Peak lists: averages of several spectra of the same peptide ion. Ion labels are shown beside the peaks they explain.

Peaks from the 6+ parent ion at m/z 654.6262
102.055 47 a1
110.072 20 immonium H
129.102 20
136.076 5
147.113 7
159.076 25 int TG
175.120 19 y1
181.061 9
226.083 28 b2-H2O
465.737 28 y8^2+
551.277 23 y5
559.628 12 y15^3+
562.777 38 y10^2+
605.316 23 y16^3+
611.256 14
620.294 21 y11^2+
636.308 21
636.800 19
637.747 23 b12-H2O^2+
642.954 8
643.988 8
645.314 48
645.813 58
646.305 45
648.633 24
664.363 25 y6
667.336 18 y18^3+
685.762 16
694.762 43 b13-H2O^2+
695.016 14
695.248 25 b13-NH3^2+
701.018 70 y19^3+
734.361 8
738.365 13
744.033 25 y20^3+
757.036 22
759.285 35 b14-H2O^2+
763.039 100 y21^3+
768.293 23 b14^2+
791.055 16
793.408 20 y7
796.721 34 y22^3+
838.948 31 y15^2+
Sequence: ENTGGN(deam)QHHNSDNETGETADHPIKVN(deam)GHHEITSTSR, probability 30% / ENTGGNQHHN(deam)SDNETGETADHPIKVN(deam)GHHEITSTSR, probability 30% / ENTGGNQHHNSDN(deam)ETGETADHPIKVN(deam)GHHEITSTSR, probability 20% / EN(deam)TGGNQHHNSDNETGETADHPIKVN(deam)GHHEITSTSR, probability 10%
Too few site-determining ions to place the modification firmly.

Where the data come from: The sample is from Escherichia coli. Fragmentation = HCD.